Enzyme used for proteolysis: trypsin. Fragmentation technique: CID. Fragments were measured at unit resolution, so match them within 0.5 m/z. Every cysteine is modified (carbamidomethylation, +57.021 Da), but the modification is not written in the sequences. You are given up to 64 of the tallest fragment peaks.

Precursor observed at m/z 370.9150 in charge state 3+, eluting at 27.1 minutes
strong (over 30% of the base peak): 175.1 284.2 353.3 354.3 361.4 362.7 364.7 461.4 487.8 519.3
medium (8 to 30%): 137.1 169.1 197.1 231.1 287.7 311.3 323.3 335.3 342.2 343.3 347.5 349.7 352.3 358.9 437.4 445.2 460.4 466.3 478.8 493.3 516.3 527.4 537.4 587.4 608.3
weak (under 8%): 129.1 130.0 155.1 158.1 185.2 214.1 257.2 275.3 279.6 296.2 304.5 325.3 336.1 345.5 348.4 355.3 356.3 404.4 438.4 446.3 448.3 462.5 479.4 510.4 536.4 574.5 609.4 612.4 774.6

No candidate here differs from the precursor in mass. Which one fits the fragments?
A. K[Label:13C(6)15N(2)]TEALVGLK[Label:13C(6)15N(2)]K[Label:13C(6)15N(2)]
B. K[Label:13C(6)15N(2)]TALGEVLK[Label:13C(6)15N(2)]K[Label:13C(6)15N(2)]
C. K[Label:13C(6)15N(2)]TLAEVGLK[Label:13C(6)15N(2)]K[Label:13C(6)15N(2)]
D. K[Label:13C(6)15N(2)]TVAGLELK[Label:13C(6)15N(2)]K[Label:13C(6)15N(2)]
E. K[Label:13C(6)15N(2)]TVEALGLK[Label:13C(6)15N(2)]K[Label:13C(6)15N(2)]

The answer is K[Label:13C(6)15N(2)]TVEALGLK[Label:13C(6)15N(2)]K[Label:13C(6)15N(2)], option E.

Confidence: 99%
Annotated peaks:
y1: 155.1
y3: 404.4
y4: 461.4
y4++: 231.1
y5: 574.5
y5++: 287.7
y6++: 323.3
y7: 774.6
y8++: 437.4
y9++: 487.8
b3++: 169.1
b4: 466.3
b5: 537.4
y1-H2O: 137.1
b4-H2O: 448.3
b9++ or y9-H2O++: 478.8
y4 iso1: 462.5